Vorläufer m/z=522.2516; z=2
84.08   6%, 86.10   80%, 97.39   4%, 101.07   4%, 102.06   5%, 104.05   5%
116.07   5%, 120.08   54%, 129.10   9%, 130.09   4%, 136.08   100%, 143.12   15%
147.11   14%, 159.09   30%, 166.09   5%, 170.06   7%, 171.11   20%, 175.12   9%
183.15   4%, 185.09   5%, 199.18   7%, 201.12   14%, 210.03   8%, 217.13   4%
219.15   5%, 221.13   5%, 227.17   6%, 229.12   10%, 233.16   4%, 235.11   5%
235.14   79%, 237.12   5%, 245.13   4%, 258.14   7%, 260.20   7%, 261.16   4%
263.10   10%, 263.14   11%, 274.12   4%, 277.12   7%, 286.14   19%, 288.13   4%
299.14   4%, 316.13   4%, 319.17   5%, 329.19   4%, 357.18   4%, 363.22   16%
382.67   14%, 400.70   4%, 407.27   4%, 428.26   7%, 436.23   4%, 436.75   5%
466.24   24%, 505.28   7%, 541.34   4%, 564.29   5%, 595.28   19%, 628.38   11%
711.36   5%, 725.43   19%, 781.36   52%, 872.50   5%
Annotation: 175.12 (y1 +R) | 319.17 (y3 +SG) | 466.24 (y4 +F) | 595.28 (y5 +E) | 781.36 (y6 +W) | 263.14 (b2 +YV) | 382.67 (y6-NH3++) | 245.13 (b2-H2O) | 235.14 (a2) | 235.11 (internal FS) | 277.12 (internal EF) | 288.13 (internal WE-CO) | 316.13 (internal WE) | 102.06 (imm E) | 120.08 (imm F) | 136.08 (imm Y) | 159.09 (imm W)
Top candidate: YVWEFSGR [near certain]
Modifications: none | Theoretical neutral mass: 1042.4872 Da | Precursor error: +1.4 ppm | Intensity explained: 51% | Backbone bonds with an ion: 5 of 7 | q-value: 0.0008 | Measured neutral mass: 1042.489 Da

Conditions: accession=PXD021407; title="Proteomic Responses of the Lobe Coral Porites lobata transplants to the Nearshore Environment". The sample analysed here came from Porites lobata. Sample conditions: material: coral fragment; extract: host S9 post-mitochondrial protein fraction, tryptic digest. Protease for the digest: trypsin. Instrument: Q Exactive; fragmentation: HCD.